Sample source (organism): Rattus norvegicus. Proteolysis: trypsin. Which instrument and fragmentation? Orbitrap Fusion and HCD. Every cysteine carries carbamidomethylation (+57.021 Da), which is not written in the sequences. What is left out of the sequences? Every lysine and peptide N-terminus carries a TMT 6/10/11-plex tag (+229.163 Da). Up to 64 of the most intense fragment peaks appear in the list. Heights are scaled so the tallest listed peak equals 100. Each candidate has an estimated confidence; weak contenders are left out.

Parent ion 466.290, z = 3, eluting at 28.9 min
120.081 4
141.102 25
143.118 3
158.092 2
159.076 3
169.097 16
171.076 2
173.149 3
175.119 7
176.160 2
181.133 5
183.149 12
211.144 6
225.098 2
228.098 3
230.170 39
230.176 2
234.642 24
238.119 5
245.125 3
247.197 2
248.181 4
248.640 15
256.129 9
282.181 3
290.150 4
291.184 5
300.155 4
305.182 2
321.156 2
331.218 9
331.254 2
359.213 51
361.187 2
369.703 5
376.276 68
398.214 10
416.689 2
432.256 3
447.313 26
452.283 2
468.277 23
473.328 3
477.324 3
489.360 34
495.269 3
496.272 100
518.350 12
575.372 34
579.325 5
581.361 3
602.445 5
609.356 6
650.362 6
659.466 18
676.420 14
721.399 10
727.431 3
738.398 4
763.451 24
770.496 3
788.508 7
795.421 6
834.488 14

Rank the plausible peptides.
EHIEGLLK
How sure: 99%

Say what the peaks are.
230.170	whole tag
248.640	b2²⁺
300.155	internal IEG
305.182	b3²⁺
331.218	a1
359.213	b1
369.703	b4²⁺
376.276	y1
398.214	b5²⁺
468.277	a2
489.360	y2
496.272	b2
581.361	a3
602.445	y3
609.356	b3
659.466	y4
738.398	b4
770.496	y5-H2O
788.508	y5
795.421	b5

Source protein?
Sestrin 1 (Sesn1, A0A8I6AEX8), residues 240 to 247; the same sequence is also encoded elsewhere (other genes: 1).

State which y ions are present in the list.
y1, y2, y3, y4 and y5.

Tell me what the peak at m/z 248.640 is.
The peak at m/z 248.640 is assigned to b2²⁺, which represents the first 2 residues (EH), charge 2+.